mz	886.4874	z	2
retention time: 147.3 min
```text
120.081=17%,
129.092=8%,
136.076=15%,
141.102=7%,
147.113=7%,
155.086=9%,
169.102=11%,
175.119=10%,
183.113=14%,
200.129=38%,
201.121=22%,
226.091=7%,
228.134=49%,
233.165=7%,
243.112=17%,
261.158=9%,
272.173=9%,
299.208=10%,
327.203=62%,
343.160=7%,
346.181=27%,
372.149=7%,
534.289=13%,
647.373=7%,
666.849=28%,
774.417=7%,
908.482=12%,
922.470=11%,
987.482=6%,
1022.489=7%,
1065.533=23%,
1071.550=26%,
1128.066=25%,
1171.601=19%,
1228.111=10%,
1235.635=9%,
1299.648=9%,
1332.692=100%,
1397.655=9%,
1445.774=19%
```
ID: NLVLPGIGSFTIVDGNR (prob. 0.99)
Modifications: none
Monoisotopic mass: 1770.9628 Da
Explained intensity: 51%
Bonds covered: 8 of 16
Measured neutral mass: 1770.960 Da
Peak assignments: 175.119 = y(1), 346.181 = y(3), 774.417 = y(7), 1065.533 = y(10), 1235.635 = y(12), 1332.692 = y(13), 666.849 = y(13)^2, 1445.774 = y(14), 228.134 = b(2), 327.203 = b(3), 299.208 = a(3), 120.081 = imm F
Likely co-fragmented peptide: DINQEVYNFLSTAGAK [z=2] - 147.113 = y(1), 343.160 = b(3), 534.289 = y(6), 647.373 = y(7), 908.482 = y(9), 1071.550 = y(10)

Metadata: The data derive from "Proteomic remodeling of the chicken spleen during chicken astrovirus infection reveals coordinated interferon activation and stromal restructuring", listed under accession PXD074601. Taxonomy: Gallus gallus. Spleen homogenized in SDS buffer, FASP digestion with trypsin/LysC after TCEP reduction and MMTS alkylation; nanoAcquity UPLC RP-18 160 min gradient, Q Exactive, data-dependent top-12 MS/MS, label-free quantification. The sample: strain: specific-pathogen-free White Leghorn; material: spleen; time: 4 days post-infection. The proteins underwent trypsin digestion. The peptides were measured on Q Exactive.